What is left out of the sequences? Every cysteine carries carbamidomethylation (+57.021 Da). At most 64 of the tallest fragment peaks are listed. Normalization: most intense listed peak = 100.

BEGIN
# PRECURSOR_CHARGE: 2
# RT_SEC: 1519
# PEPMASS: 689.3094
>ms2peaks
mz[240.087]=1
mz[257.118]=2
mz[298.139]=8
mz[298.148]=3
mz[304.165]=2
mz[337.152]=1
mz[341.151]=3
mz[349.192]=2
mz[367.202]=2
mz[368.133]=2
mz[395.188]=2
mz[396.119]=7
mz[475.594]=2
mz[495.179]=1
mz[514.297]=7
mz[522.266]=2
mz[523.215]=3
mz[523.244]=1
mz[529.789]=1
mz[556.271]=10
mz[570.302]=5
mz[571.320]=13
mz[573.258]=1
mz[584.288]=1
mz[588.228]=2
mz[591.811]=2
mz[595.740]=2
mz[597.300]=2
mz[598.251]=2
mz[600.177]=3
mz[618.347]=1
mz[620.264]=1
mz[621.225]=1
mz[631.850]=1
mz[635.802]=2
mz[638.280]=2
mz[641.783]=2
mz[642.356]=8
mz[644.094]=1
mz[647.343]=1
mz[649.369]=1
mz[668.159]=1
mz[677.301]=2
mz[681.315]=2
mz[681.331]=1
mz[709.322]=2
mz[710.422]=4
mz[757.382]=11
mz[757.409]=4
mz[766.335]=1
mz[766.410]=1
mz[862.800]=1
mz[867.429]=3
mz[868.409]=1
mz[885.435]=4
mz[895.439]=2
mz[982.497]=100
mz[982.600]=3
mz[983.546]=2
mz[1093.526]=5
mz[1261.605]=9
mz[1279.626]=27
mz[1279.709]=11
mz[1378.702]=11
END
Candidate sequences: {"S[Phospho]VEPQDAGPLER": "secure, 99%"}
Mods: phosphorylation on S1
Theoretical neutral mass: 1376.5973 Da
Share of listed intensity explained: 58%
Protein match: Opioid growth factor receptor (OGFR, Q9NZT2)
Position in protein: 349-360
Species: Homo sapiens
Observed mass: 1376.604 Da
Peak annotations: 304.165 (y2) | 514.297 (y4) | 571.320 (y5) | 642.356 (y6) | 757.382 (y7) | 885.435 (y8) | 982.497 (y9) | 556.271 (y10^2+) | 396.119 (b3) | 621.225 (b5) | 867.429 (y8-H2O) | 868.409 (y8-NH3) | 1093.526 (y10-H2O) | 597.300 (y11-NH3^2+) | 298.139 (b3-H3PO4) | 395.188 (b4-H3PO4) | 523.244 (b5-H3PO4) | 638.280 (b6-H3PO4) | 709.322 (b7-H3PO4) | 766.335 (b8-H3PO4)

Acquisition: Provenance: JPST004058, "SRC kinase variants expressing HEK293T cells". Taxonomy: Homo sapiens. Conditions of this sample: strain: HEK293T; material: cell lysate; extract: TiO2 phosphopeptide enrichment. Digestion was done with trypsin.